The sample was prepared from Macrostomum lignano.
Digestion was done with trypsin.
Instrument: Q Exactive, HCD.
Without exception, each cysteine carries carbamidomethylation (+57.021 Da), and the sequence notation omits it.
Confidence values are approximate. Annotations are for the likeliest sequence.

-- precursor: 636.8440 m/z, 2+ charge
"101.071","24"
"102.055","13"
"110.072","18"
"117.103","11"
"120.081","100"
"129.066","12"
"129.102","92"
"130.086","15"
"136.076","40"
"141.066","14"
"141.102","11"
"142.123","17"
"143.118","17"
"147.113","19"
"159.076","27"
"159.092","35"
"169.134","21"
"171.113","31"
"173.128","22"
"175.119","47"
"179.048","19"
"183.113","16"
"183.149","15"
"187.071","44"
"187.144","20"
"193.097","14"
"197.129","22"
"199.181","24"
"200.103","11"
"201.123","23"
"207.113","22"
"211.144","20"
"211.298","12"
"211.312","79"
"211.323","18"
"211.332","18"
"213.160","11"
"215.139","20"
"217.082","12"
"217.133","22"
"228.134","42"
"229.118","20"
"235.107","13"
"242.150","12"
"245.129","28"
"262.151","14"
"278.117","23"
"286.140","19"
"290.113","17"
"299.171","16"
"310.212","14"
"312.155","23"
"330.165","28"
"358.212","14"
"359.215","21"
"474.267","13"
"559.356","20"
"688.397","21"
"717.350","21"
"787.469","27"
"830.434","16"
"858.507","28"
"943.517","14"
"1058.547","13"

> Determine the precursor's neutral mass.
Using (m/z − 1.00728) × 2, the mass is 1271.673 Da.

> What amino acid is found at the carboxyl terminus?
Arginine, symbol R.

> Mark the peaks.
102.055 = immonium E; 175.119 = y1; 187.144 = a2; 197.129 = b2-H2O; 215.139 = b2; 312.155 = b3-H2O; 330.165 = b3; 474.267 = y4; 717.350 = y6; 830.434 = y7; 943.517 = y8; 1058.547 = y9

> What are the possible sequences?
- LTDLLNEGIER (0.99)

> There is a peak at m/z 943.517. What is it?
m/z: 943.517 | Ion: y8 | Description: the last 8 residues (LLNEGIER), charge 1+

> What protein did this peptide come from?
arginine--tRNA ligase (BOX15_Mlig013072g2, A0A267H2H1), residues 445 to 455 (shared; other genes: 5).